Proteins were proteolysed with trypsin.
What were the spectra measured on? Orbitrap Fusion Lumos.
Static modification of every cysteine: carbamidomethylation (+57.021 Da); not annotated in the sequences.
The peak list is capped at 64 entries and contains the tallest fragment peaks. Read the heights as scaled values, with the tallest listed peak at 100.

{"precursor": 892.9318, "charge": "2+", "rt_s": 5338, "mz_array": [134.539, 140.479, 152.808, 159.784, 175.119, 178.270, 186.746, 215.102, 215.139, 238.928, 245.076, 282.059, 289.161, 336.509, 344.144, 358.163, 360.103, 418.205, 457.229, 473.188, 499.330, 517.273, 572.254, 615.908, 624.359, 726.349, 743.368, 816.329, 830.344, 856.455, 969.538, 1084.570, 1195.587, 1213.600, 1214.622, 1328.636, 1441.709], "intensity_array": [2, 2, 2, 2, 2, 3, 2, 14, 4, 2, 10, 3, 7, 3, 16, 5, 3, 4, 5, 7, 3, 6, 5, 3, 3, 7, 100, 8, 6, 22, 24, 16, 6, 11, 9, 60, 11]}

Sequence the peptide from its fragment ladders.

The 2+ precursor at m/z 892.9318 corresponds to a neutral mass of 1783.849 Da.

y ions read from the C-terminal end; the starting point is water plus a proton (19.018):
y1 175.119: +156.101 = R
y2 289.161: +114.042 = N
y3 418.205: +129.044 = E
y4 517.273: +99.068 = V
y6 743.368: +226.095 = a gap that fits E + P (order open)
y7 856.455: +113.087 = L/I
y8 969.538: +113.083 = L/I
y9 1084.570: +115.032 = D
y10 1213.600: +129.030 = E
y11 1328.636: +115.036 = D
y12 1441.709: +113.073 = L/I
Subtract the last y ion from the whole peptide (MH+): 343.15 = a stretch of undetermined residues

b ladder, read from the N-terminal end, beginning with a proton (1.007):
b2 215.102: +214.095 = a gap that fits D + V (order open)
b3 344.144: +129.042 = E
b4 457.229: +113.085 = L/I
b5 572.254: +115.025 = D
b7 816.329: +244.075 = a gap that fits D + E, or M(+15.99) + P (order open)

That gives (214.095 Da)ELDEDLL(226.095 Da)VENR; these steps do not settle the rest. L = Leu or Ile.

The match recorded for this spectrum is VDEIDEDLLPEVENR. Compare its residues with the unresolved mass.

- VD: calculated 214.095, observed 214.095
- PE: calculated 226.095, observed 226.095
Peptide mass: 1783.848 Da (calculated).

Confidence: 99%
What each peak is: 175.12 is y1; 215.10 is b2; 245.08 is DE internal; 289.16 is y2; 344.14 is b3; 358.16 is DEI internal; 360.10 is DED internal; 418.21 is y3; 457.23 is b4; 473.19 is DEID internal; 517.27 is y4; 572.25 is b5; 726.35 is y6-NH3; 743.37 is y6; 816.33 is b7; 856.46 is y7; 969.54 is y8; 1084.57 is y9; 1195.59 is y10-H2O; 1213.60 is y10; 1328.64 is y11; 1441.71 is y12